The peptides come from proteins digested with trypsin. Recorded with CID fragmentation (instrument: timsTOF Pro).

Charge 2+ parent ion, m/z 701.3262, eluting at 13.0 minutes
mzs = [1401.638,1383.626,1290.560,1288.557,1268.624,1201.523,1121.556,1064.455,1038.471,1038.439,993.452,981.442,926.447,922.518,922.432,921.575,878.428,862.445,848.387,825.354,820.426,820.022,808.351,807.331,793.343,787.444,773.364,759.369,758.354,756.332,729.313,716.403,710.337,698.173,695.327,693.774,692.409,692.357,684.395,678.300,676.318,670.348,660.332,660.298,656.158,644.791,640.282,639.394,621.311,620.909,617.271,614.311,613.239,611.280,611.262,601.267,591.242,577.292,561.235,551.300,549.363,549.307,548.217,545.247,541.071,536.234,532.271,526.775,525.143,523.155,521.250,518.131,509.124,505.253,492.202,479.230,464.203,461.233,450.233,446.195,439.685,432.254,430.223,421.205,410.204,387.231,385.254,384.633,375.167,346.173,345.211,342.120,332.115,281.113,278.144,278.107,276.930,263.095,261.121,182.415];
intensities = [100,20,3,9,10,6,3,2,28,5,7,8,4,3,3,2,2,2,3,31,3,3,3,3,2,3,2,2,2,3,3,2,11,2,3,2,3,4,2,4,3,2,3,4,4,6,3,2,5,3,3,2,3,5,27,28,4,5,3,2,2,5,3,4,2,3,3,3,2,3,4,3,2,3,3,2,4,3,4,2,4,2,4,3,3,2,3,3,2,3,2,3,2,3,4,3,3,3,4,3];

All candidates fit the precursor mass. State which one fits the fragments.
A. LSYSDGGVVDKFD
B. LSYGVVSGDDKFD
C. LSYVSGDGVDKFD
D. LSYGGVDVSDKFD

LSYGGVDVSDKFD, option D.

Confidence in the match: confident
Labelled peaks: 281.113 is y2, 611.262 is y5, 710.337 is y6, 825.354 is y7, 981.442 is y9, 1038.471 is y10, 1201.523 is y11, 601.267 is y11 2+, 1288.557 is y12, 644.791 is y12 2+, 421.205 is b4, 577.292 is b6, 878.428 is b9, 993.452 is b10, 1121.556 is b11, 1268.624 is b12, 808.351 is y7-NH3, 346.173 is b3-H2O, 773.364 is b8-H2O, 1401.638 is precursor